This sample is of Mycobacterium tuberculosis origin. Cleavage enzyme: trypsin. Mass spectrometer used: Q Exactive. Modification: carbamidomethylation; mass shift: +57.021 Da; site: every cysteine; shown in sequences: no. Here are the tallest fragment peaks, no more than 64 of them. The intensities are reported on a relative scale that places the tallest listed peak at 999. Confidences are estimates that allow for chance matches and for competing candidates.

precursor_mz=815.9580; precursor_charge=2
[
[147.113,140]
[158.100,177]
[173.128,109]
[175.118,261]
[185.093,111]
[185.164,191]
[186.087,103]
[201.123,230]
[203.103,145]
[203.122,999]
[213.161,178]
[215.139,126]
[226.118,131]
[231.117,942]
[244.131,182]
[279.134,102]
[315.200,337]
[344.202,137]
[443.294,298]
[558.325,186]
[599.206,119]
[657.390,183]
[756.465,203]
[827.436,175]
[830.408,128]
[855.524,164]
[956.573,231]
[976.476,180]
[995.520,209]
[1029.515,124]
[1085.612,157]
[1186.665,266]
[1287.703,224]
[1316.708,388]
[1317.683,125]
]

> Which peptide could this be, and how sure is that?
MVLTTETVVVDKPAK
Certainty: very high, 99%

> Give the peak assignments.
203.122 a2, 231.117 b2, 1316.708 b12, 315.200 y3, 443.294 y4, 1186.665 y11, 956.573 y9, 201.123 y2-NH3, 1287.703 y12, 756.465 y7, 185.164 internal VL-CO, 558.325 y5, 657.390 y6, 213.161 internal VL, 855.524 y8, 1085.612 y10, 203.103 internal TT, 147.113 y1, 344.202 b3, 215.139 internal LT

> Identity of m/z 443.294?
m/z 443.294 is identified as y4, representing the last 4 residues (KPAK), charge 1+.

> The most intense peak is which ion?
m/z 203.122 = a2; the first 2 residues (MV), charge 1+, minus CO.

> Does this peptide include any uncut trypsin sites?
There are none.